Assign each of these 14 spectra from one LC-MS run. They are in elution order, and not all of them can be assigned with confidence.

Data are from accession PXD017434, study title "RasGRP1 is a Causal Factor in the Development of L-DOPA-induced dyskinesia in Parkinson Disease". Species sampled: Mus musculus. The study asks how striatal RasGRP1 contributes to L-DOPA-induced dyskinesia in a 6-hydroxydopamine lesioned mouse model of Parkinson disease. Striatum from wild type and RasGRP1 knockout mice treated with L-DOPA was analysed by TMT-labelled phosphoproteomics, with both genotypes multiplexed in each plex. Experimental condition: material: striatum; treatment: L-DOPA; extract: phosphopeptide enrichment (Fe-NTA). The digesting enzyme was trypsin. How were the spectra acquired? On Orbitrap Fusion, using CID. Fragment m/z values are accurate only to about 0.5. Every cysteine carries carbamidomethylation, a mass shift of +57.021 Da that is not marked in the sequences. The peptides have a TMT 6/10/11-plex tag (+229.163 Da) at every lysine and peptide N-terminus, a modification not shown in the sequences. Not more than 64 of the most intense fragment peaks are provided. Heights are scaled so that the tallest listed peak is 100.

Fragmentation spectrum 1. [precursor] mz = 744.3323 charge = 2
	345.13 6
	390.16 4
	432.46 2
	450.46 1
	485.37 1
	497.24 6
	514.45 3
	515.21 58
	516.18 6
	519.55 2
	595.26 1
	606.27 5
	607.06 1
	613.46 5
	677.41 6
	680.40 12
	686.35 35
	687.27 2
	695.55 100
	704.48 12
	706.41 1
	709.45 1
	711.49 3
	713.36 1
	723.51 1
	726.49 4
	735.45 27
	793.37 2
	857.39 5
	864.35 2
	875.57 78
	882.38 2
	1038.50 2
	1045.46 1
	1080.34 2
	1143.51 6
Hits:
* DST[+79.9663]PTASESQR (0.95)
Modified residues: phosphorylation on T3; Calculated monoisotopic mass: 1486.6504 Da; Precursor mass error: -0.2 ppm; Order taken from the database: S2-T3, P4-T5, S7-E8, S9-R11
Marked peaks:
| m/z | ion |
|---|---|
| 390.16 | y3 |
| 606.27 | y5 |
| 677.41 | y6 |
| 875.57 | y8 |
| 1143.51 | y10 |
| 345.13 | b1 |
| 613.46 | b3 |
| 882.38 | b6 |
| 857.39 | y8-H2O |
| 1045.46 | y10-H3PO4 |
| 515.21 | b3-H3PO4 |
| 713.36 | b5-H3PO4 |
| 793.37 | b5-H2O |
| 864.35 | b6-H2O |
| 695.55 | precursor-H3PO4^2 |
| 735.45 | precursor-H2O^2 |
| 516.18 | b3-H3PO4 isotope |

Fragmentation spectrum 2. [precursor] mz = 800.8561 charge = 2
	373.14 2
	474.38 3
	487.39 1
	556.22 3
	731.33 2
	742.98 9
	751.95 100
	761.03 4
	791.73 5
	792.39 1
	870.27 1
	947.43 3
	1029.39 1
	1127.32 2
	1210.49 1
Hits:
* QES[+79.9663]SEQETPTR (0.95)
Modified residues: phosphorylation on S3; Calculated monoisotopic mass: 1599.6981 Da; Precursor mass error: -0.3 ppm; Order taken from the database: Q1-S3, S4-E5, Q6-E7, P9-R11
Marked peaks:
| m/z | ion |
|---|---|
| 373.14 | y3 |
| 731.33 | y6 |
| 947.43 | y8 |
| 870.27 | b5 |
| 1127.32 | b7 |
| 556.22 | b3-H3PO4 |
| 1029.39 | b7-H3PO4 |
| 1210.49 | b8-H2O |
| 751.95 | precursor-H3PO4^2 |
| 791.73 | precursor-H2O^2 |

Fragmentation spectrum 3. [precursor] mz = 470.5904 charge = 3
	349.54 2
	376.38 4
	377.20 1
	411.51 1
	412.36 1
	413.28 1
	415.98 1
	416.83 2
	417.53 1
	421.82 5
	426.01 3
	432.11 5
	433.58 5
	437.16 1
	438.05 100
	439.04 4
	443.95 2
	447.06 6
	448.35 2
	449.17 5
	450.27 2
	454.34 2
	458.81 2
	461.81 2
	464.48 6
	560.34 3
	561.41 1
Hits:
* QS[+79.9663]TSHLAK (0.35)
* QSTS[+79.9663]HLAK (0.35)
* QST[+79.9663]SHLAK (0.20)
Localization is not certain.
Marked peaks for the first candidate:
| m/z | ion |
|---|---|
| 560.34 | y3 |
| 438.05 | precursor-H3PO4^3 |
| 561.41 | y3 isotope |

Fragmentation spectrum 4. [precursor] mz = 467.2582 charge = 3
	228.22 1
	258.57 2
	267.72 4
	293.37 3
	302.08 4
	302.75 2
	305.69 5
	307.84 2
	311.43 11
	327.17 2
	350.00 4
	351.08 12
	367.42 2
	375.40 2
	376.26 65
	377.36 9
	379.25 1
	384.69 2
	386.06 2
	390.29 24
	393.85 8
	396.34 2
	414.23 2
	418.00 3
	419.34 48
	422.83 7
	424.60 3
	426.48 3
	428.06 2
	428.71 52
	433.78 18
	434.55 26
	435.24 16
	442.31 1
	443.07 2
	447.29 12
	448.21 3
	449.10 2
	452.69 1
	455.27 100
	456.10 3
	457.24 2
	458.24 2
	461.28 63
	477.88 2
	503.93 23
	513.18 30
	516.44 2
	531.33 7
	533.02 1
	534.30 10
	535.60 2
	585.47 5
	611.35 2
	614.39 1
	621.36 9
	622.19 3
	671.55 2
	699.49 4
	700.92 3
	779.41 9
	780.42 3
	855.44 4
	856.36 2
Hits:
* TVTPAS[+79.9663]SAK (0.75)
* TVTPASS[+79.9663]AK (0.15)
* TVT[+79.9663]PASSAK (0.10)
Localization is not certain.
Marked peaks for the first candidate:
| m/z | ion |
|---|---|
| 376.26 | y1 |
| 447.29 | y2 |
| 534.30 | y3 |
| 267.72 | y3^2 |
| 351.08 | y4^2 |
| 435.24 | y6^2 |
| 531.33 | b3 |
| 699.49 | b5 |
| 433.78 | b6^2 |
| 302.08 | y4-H3PO4^2 |
| 305.69 | b4-H2O^2 |
| 855.44 | b7-H3PO4 |
| 428.71 | b7-H3PO4^2 |
| 503.93 | b8-H2O^2 |
| 513.18 | b8^2 or b3-H2O |
| 434.55 | precursor-H3PO4^3 |
| 461.28 | precursor-H2O^3 |
| 377.36 | y1 isotope |
| 448.21 | y2 isotope |
| 856.36 | b7-H3PO4 isotope |

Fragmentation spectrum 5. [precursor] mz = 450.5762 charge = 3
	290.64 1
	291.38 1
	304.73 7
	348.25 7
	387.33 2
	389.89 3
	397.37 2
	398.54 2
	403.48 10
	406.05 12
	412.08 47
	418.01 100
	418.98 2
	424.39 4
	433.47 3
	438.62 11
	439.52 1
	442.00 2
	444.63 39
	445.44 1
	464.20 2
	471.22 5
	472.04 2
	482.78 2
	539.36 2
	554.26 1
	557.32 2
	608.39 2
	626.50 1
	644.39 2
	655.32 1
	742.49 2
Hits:
* LQHSTS[+79.9663]VLR (0.80)
* LQHST[+79.9663]SVLR (0.20)
Localization is not certain.
Marked peaks for the first candidate:
| m/z | ion |
|---|---|
| 387.33 | y3 |
| 742.49 | y6 |
| 471.22 | b2 |
| 608.39 | b3 |
| 304.73 | b3^2 |
| 348.25 | b4^2 |
| 557.32 | y5-H3PO4 |
| 644.39 | y6-H3PO4 |
| 389.89 | b5-H2O^2 |
| 433.47 | b6-H3PO4^2 |
| 418.01 | precursor-H3PO4^3 |
| 444.63 | precursor-H2O^3 |
| 472.04 | b2 isotope |

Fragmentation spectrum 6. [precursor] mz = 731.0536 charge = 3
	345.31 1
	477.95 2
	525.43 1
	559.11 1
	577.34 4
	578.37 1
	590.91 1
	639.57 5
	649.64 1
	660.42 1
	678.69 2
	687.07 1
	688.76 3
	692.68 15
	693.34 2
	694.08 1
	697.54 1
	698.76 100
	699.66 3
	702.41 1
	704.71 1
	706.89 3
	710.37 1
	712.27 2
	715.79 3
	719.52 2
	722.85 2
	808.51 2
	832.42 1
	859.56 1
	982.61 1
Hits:
* DLTTSS[+79.9663]VEKDSGGK (0.75)
* DLTTS[+79.9663]SVEKDSGGK (0.15)
Localization is not certain.
Marked peaks for the first candidate:
| m/z | ion |
|---|---|
| 577.34 | y4 |
| 692.68 | y5 |
| 639.57 | y8^2 |
| 722.85 | y9^2 |
| 719.52 | a5 |
| 698.76 | precursor-H3PO4^3 |
| 578.37 | y4 isotope |

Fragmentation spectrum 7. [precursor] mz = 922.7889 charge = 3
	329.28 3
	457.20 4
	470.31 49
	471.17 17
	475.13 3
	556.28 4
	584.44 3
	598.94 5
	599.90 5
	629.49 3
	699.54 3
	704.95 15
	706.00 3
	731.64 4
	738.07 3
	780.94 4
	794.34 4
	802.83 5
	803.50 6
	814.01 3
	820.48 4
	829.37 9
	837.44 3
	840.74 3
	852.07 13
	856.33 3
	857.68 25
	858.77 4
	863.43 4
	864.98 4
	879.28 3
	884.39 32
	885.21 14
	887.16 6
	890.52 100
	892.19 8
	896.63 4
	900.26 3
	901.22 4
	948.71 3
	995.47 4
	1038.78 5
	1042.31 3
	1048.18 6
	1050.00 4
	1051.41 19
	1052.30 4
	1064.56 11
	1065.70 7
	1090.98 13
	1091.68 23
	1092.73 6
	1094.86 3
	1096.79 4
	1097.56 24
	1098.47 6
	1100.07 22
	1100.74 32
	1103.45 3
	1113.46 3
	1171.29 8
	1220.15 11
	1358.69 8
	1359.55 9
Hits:
* VPSAPGQES[+79.9663]PVPDTKST[+79.9663]PPTR (0.50)
* VPSAPGQES[+79.9663]PVPDTKS[+79.9663]TPPTR (0.20)
* VPSAPGQES[+79.9663]PVPDT[+79.9663]KSTPPTR (0.15)
Localization is not certain.
Marked peaks for the first candidate:
| m/z | ion |
|---|---|
| 470.31 | y4 |
| 704.95 | y10^2 |
| 802.83 | y12^2 |
| 329.28 | b1 |
| 584.44 | b4 |
| 995.47 | b8 |
| 1358.69 | b11 |
| 837.44 | y13-H3PO4^2 |
| 1064.56 | b9-H3PO4 |
| 1100.07 | b17-H3PO4^2 |
| 890.52 | precursor-H3PO4^3 |
| 471.17 | y4 isotope |
| 1065.70 | b9-H3PO4 isotope |

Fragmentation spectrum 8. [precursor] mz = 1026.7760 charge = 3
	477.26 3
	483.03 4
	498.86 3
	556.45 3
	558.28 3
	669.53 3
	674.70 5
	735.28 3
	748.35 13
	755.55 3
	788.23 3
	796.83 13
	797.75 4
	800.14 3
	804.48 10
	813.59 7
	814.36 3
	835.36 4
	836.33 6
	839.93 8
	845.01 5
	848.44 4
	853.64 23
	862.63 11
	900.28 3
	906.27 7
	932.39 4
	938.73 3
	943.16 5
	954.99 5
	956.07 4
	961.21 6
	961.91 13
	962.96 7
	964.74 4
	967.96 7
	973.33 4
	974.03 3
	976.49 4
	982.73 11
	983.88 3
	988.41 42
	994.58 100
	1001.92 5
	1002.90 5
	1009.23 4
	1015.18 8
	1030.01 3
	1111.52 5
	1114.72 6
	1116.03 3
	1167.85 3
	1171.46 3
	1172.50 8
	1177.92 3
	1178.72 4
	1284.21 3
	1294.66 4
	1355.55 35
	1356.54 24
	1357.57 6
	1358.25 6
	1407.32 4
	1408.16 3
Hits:
* SRT[+79.9663]LSQSSESGT[+79.9663]LPSGPPGHTMEVSC (0.10)
* S[+79.9663]RTLSQSSESGT[+79.9663]LPSGPPGHTMEVSC (0.10)
* SRTLSQS[+79.9663]SESGT[+79.9663]LPSGPPGHTMEVSC (0.10)
* SRTLSQSS[+79.9663]ESGT[+79.9663]LPSGPPGHTMEVSC (0.10)
* something unlisted (0.60)
Localization is not certain.
Marked peaks for the first candidate:
| m/z | ion |
|---|---|
| 1114.72 | y10 |
| 1355.55 | y13 |
| 1407.32 | b24^2 |
| 556.45 | b3-H3PO4 |
| 964.74 | b6-H2O |
| 813.59 | b13-H3PO4^2 |
| 853.64 | b13-H2O^2 |
| 1178.72 | b21-H3PO4^2 |
| 961.91 | y18^2 or b25-H2O^3 |
| 982.73 | b6 or b17-H3PO4^2 |
| 994.58 | precursor-H3PO4^3 |
| 1356.54 | y13 isotope |

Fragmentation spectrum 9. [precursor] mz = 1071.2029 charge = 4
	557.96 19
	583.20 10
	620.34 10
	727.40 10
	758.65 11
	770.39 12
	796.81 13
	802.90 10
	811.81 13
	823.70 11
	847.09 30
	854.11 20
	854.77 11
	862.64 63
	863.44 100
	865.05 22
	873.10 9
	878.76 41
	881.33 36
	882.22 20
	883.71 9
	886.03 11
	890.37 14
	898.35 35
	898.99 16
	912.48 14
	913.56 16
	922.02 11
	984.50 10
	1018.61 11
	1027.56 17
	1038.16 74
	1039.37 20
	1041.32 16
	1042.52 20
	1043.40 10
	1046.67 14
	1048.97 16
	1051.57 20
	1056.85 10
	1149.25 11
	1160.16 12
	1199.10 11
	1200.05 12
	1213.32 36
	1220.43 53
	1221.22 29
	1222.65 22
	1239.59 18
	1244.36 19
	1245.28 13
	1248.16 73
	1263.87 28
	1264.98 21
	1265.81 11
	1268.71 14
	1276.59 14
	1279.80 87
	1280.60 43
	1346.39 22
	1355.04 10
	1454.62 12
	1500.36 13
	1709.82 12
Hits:
* AASGITNQM[+15.9949]SIDELS[+79.9663]PCEEEAPSSPAEDEHNQNGNLD (0.20)
* AASGITNQM[+15.9949]S[+79.9663]IDELSPCEEEAPSSPAEDEHNQNGNLD (0.15)
* AAS[+79.9663]GITNQM[+15.9949]SIDELSPCEEEAPSSPAEDEHNQNGNLD (0.10)
* AASGIT[+79.9663]NQM[+15.9949]SIDELSPCEEEAPSSPAEDEHNQNGNLD (0.10)
* something unlisted (0.45)
Localization is not certain.
Marked peaks for the first candidate:
| m/z | ion |
|---|---|
| 770.39 | y14^2 |
| 862.64 | y16^2 |
| 898.35 | y17^2 |
| 1220.43 | y22^2 |
| 1279.80 | b22-H3PO4^2 or b21^2 |
| 1046.67 | precursor-H3PO4^4 |

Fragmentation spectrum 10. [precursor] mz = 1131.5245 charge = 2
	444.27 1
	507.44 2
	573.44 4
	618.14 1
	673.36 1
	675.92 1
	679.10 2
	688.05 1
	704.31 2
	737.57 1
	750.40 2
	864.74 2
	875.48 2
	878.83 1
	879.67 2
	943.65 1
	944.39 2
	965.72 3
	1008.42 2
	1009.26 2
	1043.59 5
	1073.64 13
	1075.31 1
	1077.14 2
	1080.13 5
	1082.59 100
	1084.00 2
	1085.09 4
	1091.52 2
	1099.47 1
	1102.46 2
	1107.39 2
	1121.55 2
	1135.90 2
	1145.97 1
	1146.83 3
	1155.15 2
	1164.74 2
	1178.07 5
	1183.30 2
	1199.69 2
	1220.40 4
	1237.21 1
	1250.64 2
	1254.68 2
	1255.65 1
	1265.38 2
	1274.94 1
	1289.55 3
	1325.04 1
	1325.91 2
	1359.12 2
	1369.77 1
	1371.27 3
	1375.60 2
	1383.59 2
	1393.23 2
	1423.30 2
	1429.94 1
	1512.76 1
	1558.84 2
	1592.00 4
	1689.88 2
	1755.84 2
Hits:
* DVEMGNS[+79.9663]VIEENEMK (0.99)
Modified residues: phosphorylation on S7; Calculated monoisotopic mass: 2261.0362 Da; Precursor mass error: -0.8 ppm; Order taken from the database: D1-E3, M4-I9, E10-K15
Marked peaks:
| m/z | ion |
|---|---|
| 1008.42 | y6 |
| 573.44 | b3 |
| 1254.68 | b9 |
| 1289.55 | y9-H3PO4 |
| 1592.00 | y12-H3PO4 |
| 944.39 | b7-H3PO4 |
| 1043.59 | b8-H3PO4 |
| 1082.59 | precursor-H3PO4^2 |
| 1255.65 | b9 isotope |

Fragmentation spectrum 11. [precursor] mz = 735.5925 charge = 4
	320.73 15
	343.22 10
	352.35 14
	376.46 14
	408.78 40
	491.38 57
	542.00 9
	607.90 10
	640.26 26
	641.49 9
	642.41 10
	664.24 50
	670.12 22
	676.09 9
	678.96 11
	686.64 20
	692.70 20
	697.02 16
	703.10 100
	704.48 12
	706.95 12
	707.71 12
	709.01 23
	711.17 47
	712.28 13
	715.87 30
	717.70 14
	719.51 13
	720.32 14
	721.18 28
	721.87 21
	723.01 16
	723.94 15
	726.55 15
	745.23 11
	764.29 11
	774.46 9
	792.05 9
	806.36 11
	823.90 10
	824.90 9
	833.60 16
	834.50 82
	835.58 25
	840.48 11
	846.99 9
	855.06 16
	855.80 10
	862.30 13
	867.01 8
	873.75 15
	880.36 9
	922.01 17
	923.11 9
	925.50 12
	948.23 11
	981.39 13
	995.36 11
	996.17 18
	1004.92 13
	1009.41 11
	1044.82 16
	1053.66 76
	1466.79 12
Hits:
* GAIYSIPISEDGGGGS[+79.9663]STPEDPAEAPR (0.40)
* GAIYSIPISEDGGGGSS[+79.9663]TPEDPAEAPR (0.25)
* GAIYSIPISEDGGGGSST[+79.9663]PEDPAEAPR (0.15)
* GAIYSIPIS[+79.9663]EDGGGGSSTPEDPAEAPR (0.10)
Localization is not certain.
Marked peaks for the first candidate:
| m/z | ion |
|---|---|
| 343.22 | y3 |
| 640.26 | y6 |
| 320.73 | y6^2 |
| 981.39 | y9 |
| 491.38 | y9^2 |
| 542.00 | y10^2 |
| 840.48 | y17^2 |
| 948.23 | y19^2 |
| 1004.92 | y20^2 |
| 1053.66 | y21^2 |
| 834.50 | b6 |
| 880.36 | b17-H3PO4^2 |
| 711.17 | precursor-H3PO4^4 |
| 835.58 | b6 isotope |

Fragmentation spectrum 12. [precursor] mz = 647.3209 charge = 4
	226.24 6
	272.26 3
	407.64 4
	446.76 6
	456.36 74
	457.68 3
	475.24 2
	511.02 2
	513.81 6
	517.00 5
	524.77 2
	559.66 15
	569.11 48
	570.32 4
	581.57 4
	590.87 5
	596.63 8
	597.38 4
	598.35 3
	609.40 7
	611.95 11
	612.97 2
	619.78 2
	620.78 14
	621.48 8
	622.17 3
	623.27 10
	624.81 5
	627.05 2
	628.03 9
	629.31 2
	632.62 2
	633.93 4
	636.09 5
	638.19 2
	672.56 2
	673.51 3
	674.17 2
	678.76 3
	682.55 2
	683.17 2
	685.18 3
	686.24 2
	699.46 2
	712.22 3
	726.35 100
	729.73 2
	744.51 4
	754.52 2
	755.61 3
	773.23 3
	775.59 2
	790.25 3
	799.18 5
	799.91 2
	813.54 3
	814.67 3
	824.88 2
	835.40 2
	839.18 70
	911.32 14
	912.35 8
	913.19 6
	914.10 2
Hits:
* LQTHDESSLPLPQPS[+79.9663]PFMPR (0.90)
Modified residues: phosphorylation on S15; Calculated monoisotopic mass: 2585.2552 Da; Precursor mass error: -0.3 ppm; Order taken from the database: L1-L9, P10-L11, P12-Q13, P14-M18, P19-R20
Marked peaks:
| m/z | ion |
|---|---|
| 272.26 | y2 |
| 911.32 | y7 |
| 456.36 | y7^2 |
| 569.11 | y9^2 |
| 620.78 | b9^2 |
| 726.35 | b11^2 |
| 813.54 | y7-H3PO4 |
| 611.95 | b9-H2O^2 |
| 623.27 | precursor-H3PO4^4 |
| 912.35 | y7 isotope |

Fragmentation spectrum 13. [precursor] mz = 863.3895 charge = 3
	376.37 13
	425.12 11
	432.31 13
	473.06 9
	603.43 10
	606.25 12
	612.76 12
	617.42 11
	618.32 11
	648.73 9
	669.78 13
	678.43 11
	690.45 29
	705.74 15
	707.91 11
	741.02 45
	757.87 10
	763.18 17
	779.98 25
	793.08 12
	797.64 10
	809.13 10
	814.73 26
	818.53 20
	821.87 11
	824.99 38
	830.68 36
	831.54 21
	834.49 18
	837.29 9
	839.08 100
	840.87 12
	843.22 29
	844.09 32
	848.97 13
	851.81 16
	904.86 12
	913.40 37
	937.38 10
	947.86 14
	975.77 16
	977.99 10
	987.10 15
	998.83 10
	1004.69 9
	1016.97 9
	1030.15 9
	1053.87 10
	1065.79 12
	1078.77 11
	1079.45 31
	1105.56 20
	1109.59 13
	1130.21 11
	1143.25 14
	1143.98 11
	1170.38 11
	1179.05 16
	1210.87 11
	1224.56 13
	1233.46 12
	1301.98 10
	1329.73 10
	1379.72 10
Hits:
* GLPS[+79.9663]SASDMSLQTEEQWEAGR (0.25)
* GLPSS[+79.9663]ASDMSLQTEEQWEAGR (0.25)
* GLPSSAS[+79.9663]DMSLQTEEQWEAGR (0.20)
* GLPSSASDMS[+79.9663]LQTEEQWEAGR (0.20)
Localization is not certain.
Marked peaks for the first candidate:
| m/z | ion |
|---|---|
| 432.31 | y4 |
| 1105.56 | y9 |
| 1233.46 | y10 |
| 617.42 | y10^2 |
| 678.43 | b11^2 |
| 793.08 | b13^2 |
| 1079.45 | b17^2 |
| 1179.05 | b19^2 |
| 1030.15 | b17-H3PO4^2 |
| 1130.21 | b19-H3PO4^2 |
| 830.68 | precursor-H3PO4^3 |

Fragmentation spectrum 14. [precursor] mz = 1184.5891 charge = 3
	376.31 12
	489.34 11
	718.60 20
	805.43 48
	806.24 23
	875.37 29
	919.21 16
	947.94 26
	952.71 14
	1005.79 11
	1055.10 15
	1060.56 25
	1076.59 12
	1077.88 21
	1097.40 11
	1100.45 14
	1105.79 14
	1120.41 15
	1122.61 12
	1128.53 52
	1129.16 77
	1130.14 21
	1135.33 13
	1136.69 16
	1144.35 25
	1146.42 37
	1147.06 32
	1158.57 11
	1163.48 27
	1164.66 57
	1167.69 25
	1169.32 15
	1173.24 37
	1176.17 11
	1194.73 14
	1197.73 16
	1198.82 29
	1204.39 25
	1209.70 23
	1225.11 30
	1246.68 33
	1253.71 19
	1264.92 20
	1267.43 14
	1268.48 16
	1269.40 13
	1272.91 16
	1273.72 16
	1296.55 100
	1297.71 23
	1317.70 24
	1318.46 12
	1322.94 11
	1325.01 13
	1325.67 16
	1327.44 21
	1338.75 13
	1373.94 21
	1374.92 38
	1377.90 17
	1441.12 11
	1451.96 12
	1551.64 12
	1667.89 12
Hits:
* SYS[+79.9663]SSSGSLMPSLENLDLSQVAAISNDLK (0.20)
* SYSS[+79.9663]SSGSLMPSLENLDLSQVAAISNDLK (0.20)
* SYSSS[+79.9663]SGSLMPSLENLDLSQVAAISNDLK (0.15)
* SYSSSS[+79.9663]GSLMPSLENLDLSQVAAISNDLK (0.15)
* something unlisted (0.30)
Localization is not certain.
Marked peaks for the first candidate:
| m/z | ion |
|---|---|
| 376.31 | y1 |
| 489.34 | y2 |
| 718.60 | y4 |
| 805.43 | y5 |
| 1060.56 | y8 |
| 1374.92 | y11 |
| 1128.53 | y19^2 |
| 1322.94 | y23^2 |
| 1296.55 | b10 |
| 919.21 | b15^2 |
| 1246.68 | b21^2 |
| 1317.70 | b23^2 |
| 1268.48 | b23-H3PO4^2 or a10 |
| 806.24 | y5 isotope |
| 1297.71 | b10 isotope |